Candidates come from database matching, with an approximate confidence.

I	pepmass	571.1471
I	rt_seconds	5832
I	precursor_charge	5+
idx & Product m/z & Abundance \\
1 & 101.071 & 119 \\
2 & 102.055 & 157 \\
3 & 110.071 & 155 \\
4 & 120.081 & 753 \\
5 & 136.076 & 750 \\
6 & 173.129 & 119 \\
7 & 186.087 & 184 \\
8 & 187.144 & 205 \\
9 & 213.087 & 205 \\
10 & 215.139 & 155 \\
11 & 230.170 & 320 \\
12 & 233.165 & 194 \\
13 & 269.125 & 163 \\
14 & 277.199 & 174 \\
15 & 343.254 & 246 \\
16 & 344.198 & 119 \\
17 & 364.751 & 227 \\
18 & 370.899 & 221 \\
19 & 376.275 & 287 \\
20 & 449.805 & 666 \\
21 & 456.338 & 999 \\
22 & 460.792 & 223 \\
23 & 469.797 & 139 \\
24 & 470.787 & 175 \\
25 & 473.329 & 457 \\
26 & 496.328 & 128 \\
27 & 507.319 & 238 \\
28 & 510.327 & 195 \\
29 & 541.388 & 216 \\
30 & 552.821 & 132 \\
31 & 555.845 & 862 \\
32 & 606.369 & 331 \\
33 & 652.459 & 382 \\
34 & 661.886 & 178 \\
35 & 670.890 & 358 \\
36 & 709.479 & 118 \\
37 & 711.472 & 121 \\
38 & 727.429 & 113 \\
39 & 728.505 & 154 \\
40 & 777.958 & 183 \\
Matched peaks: y4++ 364.751 | y6++ +GI 449.805 | y7++ +D 507.319 | y8++ +P 555.845 | y8+++ 370.899 | y9++ +T 606.369 | y10++ +E 670.890 | y11++ +I 727.429 | y12++ +T 777.958 | b1+ +(tmt)-L 343.254 | b2+ +L 456.338 | b4+ +PV 652.459 | b5+ +G 709.479 | y4-NH3+ 711.472 | y10-H2O++ 661.886 | int(GQ) 186.087 | int(IT-CO) 187.144 | int(PD) 213.087 | int(IT) 215.139 | imm Q 101.071 | imm E 102.055 | imm F 120.081 | intact tag 230.170
ID: (tmt)-LLPVGQTVFITIETPDGIPVK(tmt)R, very strong
Modified residues: a TMT 6/10/11-plex tag on the N-terminus and a TMT 6/10/11-plex tag on K21
Share of listed intensity explained: 66%
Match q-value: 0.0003
Organism: Bos taurus
Precursor neutral mass: 2850.699 Da
Residues the ladder does not order: P3-V4, Q6-I10, G17-I18, P19-R22

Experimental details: Derived from Bos taurus. Serum proteins (35 µg) reduced with DTT, alkylated with iodoacetamide, acetone-precipitated, trypsin-digested, TMT sixplex labelled with pooled internal standard; nanoLC on C18 50 cm column, 120 min gradient, Q Exactive DDA. The protease here was trypsin. The peptides were measured on Q Exactive.